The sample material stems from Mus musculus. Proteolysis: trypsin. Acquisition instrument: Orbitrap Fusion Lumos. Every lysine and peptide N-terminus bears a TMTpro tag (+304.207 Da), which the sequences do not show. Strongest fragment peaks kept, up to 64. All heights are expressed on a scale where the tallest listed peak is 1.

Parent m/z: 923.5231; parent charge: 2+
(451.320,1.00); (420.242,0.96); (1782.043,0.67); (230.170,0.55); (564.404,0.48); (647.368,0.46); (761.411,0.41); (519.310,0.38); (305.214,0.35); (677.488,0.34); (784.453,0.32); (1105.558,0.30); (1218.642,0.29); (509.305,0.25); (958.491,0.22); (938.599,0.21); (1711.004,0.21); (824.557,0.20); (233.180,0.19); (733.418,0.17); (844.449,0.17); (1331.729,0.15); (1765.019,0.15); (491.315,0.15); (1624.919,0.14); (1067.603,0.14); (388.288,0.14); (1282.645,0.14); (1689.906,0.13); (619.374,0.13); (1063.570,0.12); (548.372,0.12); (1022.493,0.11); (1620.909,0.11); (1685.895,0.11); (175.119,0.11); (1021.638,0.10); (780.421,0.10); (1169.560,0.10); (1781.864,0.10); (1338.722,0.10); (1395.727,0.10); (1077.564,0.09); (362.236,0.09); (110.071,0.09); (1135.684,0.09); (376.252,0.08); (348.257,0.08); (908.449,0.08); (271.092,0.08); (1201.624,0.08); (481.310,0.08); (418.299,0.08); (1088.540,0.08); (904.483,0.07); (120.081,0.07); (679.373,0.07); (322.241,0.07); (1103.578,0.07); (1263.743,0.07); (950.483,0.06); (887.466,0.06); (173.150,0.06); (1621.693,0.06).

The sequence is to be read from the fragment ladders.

The 2+ precursor ion, m/z 923.5231, has neutral mass 1845.032 Da.

In the y series, reading runs from the C-terminus and begins at water plus a proton (19.018):
y1 451.320: +432.302 = K(+304.21)
y2 564.404: +113.084 = L/I
y3 677.488: +113.084 = L/I
y4 824.557: +147.069 = F
y5 938.599: +114.042 = N
From the final y ion to the whole peptide (MH+): 907.44 = unidentified residues

Here is the b series, read from the N-terminus and starting from a proton (1.007):
b1 420.242: +419.235 = D with the terminal +304.21
b2 519.310: +99.068 = V
b3 647.368: +128.058 = Q
b4 761.411: +114.043 = N
b5 908.449: +147.038 = M(+15.99)
b6 1022.493: +114.044 = N
b7 1169.560: +147.067 = F
b8 1282.645: +113.085 = L/I
b9 1395.727: +113.082 = L/I
Final b -> MH+ less water: 432.30 = K(+304.21)

The matching peptide is DVQNM(ox)NFLLK; 1845.032 Da is its calculated mass. Telling L from I takes more than these masses.

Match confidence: confident
Peak annotations: 451.320 -> y_1, 420.242 -> b_1, 564.404 -> y_2, 647.368 -> b_3, 761.411 -> b_4, 519.310 -> b_2, 305.214 -> tag ion, 677.488 -> y_3, 1105.558 -> b_7-CH4SO, 1218.642 -> b_8-CH4SO, 958.491 -> b_6-CH4SO, 938.599 -> y_5, 824.557 -> y_4, 733.418 -> a_4, 844.449 -> b_5-CH4SO, 1331.729 -> b_9-CH4SO, 491.315 -> a_2, 1282.645 -> b_8, 619.374 -> a_3, 1022.493 -> b_6, 1021.638 -> y_6-CH4SO, 1169.560 -> b_7, 1395.727 -> b_9, 1135.684 -> y_7-CH4SO, 908.449 -> b_5, 120.081 -> imm. F, 1263.743 -> y_8-CH4SO